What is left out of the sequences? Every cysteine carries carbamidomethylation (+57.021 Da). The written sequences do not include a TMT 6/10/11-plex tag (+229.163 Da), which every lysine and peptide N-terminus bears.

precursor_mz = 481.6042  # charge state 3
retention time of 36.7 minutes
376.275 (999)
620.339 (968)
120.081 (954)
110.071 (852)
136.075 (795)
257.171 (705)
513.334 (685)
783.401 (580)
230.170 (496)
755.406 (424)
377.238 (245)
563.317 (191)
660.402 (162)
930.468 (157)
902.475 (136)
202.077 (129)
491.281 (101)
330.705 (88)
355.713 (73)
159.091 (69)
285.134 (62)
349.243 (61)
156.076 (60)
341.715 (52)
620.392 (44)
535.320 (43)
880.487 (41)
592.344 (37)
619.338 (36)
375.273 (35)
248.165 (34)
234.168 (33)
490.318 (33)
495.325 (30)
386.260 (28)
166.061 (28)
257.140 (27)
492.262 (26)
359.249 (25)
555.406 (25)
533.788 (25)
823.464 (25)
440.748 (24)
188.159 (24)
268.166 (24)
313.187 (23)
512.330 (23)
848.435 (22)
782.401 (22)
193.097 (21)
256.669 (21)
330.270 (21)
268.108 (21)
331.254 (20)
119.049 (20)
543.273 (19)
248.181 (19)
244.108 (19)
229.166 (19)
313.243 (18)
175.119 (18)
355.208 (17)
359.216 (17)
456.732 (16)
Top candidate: FWGYFHK (prob. 99%)
Modified residues: only the fixed ones | Elemental formula: C68[13C]8H101N13[15N]2O13 | Calculated monoisotopic mass: 1441.7912 Da | Intensity explained: 89% | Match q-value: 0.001 | Precursor neutral mass: 1441.791 Da | Residues the ladder does not order: none
Assignments:
376.28 y1
620.34 b3
120.08 immonium F
110.07 immonium H
136.08 immonium Y
257.17 y2^2
513.33 y2
783.40 b4
230.17 intact tag
755.41 a4
377.24 b1
563.32 b2
660.40 y3
930.47 b5
902.48 a5
330.71 y3^2
159.09 immonium W
285.13 int. FH
349.24 a1
535.32 a2
880.49 y5
592.34 a3
495.33 y2-18
257.14 int. FH-28
359.25 y1-17
533.79 y6^2
823.46 y4
440.75 y5^2
244.11 int. WG

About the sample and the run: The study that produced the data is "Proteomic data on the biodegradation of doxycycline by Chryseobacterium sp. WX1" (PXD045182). The sample is from Chryseobacterium sp. P567. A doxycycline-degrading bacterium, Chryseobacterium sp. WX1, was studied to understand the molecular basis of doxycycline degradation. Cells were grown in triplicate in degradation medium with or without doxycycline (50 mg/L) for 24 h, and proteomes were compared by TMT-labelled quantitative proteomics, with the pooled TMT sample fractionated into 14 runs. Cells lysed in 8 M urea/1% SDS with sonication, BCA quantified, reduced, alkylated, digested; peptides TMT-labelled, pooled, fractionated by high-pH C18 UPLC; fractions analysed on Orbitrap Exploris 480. The sample: strain: WX1; material: cells; time: 24 h; medium: doxycycline degradation medium. Peptides were produced with trypsin as the protease. Which instrument and fragmentation? Orbitrap Exploris 480 and HCD.